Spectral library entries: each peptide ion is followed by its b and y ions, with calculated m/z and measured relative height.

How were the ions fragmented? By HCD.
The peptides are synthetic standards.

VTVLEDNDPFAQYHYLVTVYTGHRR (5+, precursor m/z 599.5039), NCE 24
175.12 (2) = y1
201.12 (15) = b2
300.19 (5) = b3
413.28 (8) = b4
495.27 (2) = y8++
501.27 (1) = y12+++
525.30 (2) = y4
542.32 (5) = b5
544.80 (3) = y9++
555.63 (4) = y13+++
598.31 (6) = y14+++
601.34 (4) = y10++
621.99 (32) = y15+++
671.01 (25) = y16+++
682.88 (5) = y11++
703.37 (100) = y17+++
741.71 (9) = y18+++
751.40 (5) = y12++
771.39 (3) = b7
818.06 (3) = y20+++
832.94 (5) = y13++
861.08 (3) = y21+++
886.42 (7) = b8
932.48 (5) = y15++
1054.54 (2) = y17++

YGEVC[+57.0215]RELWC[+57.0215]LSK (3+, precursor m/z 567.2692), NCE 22
147.11 (2) = y1
221.09 (19) = b2
234.14 (2) = y2
347.17 (2) = y5++
347.23 (1) = y3
350.13 (10) = b3
383.17 (1) = b6++
403.72 (1) = y6++
447.69 (3) = b7++
449.20 (3) = b4
504.23 (7) = b8++
507.26 (5) = y4
546.29 (5) = y8++
597.27 (2) = b9++
609.23 (1) = b5
626.30 (24) = y9++
675.84 (35) = y10++
677.29 (2) = b10++
693.34 (12) = y5
733.83 (1) = b11++
740.36 (49) = y11++
768.87 (100) = y12++
777.35 (1) = b12++
806.42 (2) = y6
894.38 (1) = b7
935.47 (1) = y7
1007.46 (1) = b8

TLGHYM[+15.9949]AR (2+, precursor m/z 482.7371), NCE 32
175.12 (8) = y1
215.14 (28) = b2
246.16 (6) = y2
272.16 (4) = b3
347.16 (58) = y5++
375.67 (100) = y6++
393.19 (13) = y3
409.22 (10) = b4
432.21 (32) = y7++
556.25 (56) = y4
572.28 (3) = b5
693.31 (13) = y5
750.34 (86) = y6
790.36 (1) = b7
863.42 (2) = y7

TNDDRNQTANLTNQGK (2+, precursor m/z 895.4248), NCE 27
204.13 (33) = y2
332.19 (23) = y3
446.24 (40) = y4
547.28 (37) = y5
602.25 (10) = b5
622.29 (18) = b11++
660.37 (23) = y6
672.85 (52) = y12++
730.37 (100) = y13++
774.41 (27) = y7
787.88 (15) = y14++
793.86 (30) = b14++
822.37 (20) = b15++
844.35 (22) = b7
845.45 (14) = y8
945.40 (28) = b8
946.50 (11) = y9
1016.44 (33) = b9
1130.48 (32) = b10
1243.57 (50) = b11
1344.61 (34) = b12
1458.66 (24) = b13
1586.72 (29) = b14

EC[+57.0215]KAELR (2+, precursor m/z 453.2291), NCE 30
175.12 (32) = y1
288.20 (64) = y2
290.08 (7) = b2
308.69 (12) = y5++
388.71 (49) = y6++
417.25 (29) = y3
488.28 (100) = y4
616.38 (63) = y5

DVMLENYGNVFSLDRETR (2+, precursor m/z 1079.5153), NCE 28
175.12 (11) = y1
215.10 (5) = b2
276.17 (30) = y2
346.14 (10) = b3
405.21 (5) = y3
459.23 (4) = b4
561.31 (44) = y4
588.27 (3) = b5
647.33 (3) = y11++
676.34 (1) = y5
702.31 (4) = b6
728.86 (4) = y12++
785.88 (36) = y13++
850.41 (4) = y14++
865.38 (6) = b7
876.45 (2) = y7
906.95 (4) = y15++
972.47 (5) = y16++
1022.00 (100) = y17++
1036.44 (3) = b9
1135.51 (7) = b10
1282.58 (1) = b11
1597.72 (1) = b14
1882.86 (4) = b16